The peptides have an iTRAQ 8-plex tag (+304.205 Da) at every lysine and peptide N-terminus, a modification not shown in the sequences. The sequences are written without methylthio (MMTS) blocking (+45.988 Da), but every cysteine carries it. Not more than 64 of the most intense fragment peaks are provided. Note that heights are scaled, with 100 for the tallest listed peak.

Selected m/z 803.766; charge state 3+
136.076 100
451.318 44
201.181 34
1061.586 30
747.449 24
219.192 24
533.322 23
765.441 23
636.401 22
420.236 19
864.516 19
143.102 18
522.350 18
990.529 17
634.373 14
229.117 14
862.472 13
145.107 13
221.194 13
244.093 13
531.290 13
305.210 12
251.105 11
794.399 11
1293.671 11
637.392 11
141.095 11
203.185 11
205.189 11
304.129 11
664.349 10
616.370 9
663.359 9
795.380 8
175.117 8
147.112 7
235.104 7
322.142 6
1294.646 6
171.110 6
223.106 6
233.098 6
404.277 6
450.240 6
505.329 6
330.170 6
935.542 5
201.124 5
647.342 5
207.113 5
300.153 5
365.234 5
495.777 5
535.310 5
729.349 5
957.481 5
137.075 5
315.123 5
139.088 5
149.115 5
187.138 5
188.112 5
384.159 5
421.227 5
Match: DLTLDQAYSYAVENAK, probability 99%
Chemical formula: C93[13C]14H169N25[15N]2O35 | Matched intensity: 56% | Bond coverage: 13 of 15 | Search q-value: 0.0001 | Source protein: Tryptophan--tRNA ligase, cytoplasmic (WARS1, P23381) | Location: 205-220 | Observed mass: 2408.276 Da
Identified fragments:
  451.32 y1
  522.35 y2
  636.40 y3
  765.44 y4
  864.52 y5
  935.54 y6
  420.24 b1
  533.32 b2
  634.37 b3
  747.45 b4
  862.47 b5
  990.53 b6
  1061.59 b7
  616.37 b3-H2O
  1293.67 b9-H2O
  1294.65 b9-NH3
  505.33 a2
  201.12 LD-CO internal
  229.12 LD internal
  244.09 DQ internal
  300.15 AVE internal
  136.08 Y immonium
  305.21 whole tag

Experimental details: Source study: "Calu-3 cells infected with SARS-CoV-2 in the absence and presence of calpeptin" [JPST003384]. Source species: Homo sapiens. Experimental condition: strain: Calu-3; material: cells. Proteolysis: trypsin. Recorded on TripleTOF 5600.